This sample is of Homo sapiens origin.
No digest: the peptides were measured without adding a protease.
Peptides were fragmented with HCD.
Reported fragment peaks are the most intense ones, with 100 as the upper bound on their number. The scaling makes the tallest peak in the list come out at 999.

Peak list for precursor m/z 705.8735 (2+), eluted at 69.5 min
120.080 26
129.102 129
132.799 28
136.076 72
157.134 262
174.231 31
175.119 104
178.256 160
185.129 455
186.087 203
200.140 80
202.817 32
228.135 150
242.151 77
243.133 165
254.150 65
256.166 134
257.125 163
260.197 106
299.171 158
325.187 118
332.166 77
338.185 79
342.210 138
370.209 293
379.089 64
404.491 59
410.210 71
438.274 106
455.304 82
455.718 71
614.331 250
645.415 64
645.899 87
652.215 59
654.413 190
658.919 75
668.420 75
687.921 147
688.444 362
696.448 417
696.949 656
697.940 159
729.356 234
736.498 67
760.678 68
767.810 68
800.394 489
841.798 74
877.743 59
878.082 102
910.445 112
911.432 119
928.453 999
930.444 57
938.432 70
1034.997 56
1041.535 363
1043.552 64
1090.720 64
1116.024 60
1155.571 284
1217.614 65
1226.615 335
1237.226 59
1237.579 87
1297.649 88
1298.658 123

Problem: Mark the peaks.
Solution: 136.076 [imm Y], 157.134 [a2+], 175.119 [y1+], 185.129 [b2+], 186.087 [internal AN], 200.140 [internal NI-CO], 228.135 [internal NI], 242.151 [internal IQ], 256.166 [b3+], 257.125 [internal AAN], 299.171 [internal ANI], 338.185 [y2+], 370.209 [b4+], 614.331 [y4+], 729.356 [y5+], 800.394 [y6+], 910.445 [y7-H2O+], 911.432 [y7-NH3+], 928.453 [y7+], 1041.535 [y8+], 1155.571 [y9+], 1226.615 [y10+], 1297.649 [y11+], 1298.658 [y11+ iso1]

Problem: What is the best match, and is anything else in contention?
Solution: {"IAANIQADYLYR": "very strong"}

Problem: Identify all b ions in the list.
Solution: b2, b3 and b4.